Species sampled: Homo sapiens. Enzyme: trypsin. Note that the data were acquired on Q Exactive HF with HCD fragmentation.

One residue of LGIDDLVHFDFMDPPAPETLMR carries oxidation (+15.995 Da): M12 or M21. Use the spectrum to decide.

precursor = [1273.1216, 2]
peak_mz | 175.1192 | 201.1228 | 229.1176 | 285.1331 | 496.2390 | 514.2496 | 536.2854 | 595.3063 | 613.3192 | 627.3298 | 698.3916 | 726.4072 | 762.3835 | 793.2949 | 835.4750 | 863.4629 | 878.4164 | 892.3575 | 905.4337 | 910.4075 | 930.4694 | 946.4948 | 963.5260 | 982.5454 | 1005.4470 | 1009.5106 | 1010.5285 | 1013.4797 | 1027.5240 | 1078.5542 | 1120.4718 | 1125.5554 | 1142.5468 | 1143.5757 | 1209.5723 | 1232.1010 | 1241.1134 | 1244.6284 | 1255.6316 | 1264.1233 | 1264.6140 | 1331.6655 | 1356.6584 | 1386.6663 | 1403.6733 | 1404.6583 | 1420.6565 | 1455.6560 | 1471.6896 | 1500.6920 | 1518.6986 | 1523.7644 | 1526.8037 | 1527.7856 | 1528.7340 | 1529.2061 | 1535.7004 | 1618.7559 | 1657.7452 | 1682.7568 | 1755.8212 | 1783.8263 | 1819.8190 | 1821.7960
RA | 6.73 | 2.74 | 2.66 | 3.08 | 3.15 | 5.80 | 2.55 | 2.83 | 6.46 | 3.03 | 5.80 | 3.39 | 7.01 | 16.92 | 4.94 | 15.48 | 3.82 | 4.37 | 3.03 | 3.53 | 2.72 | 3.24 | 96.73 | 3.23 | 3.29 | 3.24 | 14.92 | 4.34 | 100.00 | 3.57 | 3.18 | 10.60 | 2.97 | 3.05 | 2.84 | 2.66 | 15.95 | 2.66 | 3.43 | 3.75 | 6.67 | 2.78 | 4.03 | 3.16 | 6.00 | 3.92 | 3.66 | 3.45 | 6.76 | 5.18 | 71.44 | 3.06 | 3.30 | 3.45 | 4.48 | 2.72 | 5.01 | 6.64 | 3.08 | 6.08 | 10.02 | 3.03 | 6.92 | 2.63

Modification at M21 explains y6 at 762.3835, y9 at 1027.5240 and b13 at 1518.6986; modification at M12 does not. Modified at M21: LGIDDLVHFDFMDPPAPETLM[+15.9949]R.

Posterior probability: 0.90
Annotated peaks:
1027.5240  y9
963.5260  y9-CH4SO
1518.6986  b13
1241.1134  precursor-CH4SO++
863.4629  b8
1010.5285  b9
1125.5554  b10
1755.8212  y15-CH4SO
762.3835  y6
1819.8190  y15
1471.6896  y13-CH4SO
175.1192  y1
1264.6140  precursor-NH3++
1618.7559  y14-CH4SO
1682.7568  y14
1403.6733  b12
514.2496  b5
1500.6920  b13-H2O
1535.7004  y13
1356.6584  y12-CH4SO
878.4164  y15-CH4SO++
1420.6565  y12
1078.5542  y10-CH4SO
910.4075  y15++
726.4072  b7
1009.5106  y9-H2O
496.2390  b5-H2O
285.1331  int HF
627.3298  b6
1783.8263  b16
1142.5468  y10
201.1228  int ID-CO
930.4694  y8
229.1176  int ID
536.2854  y4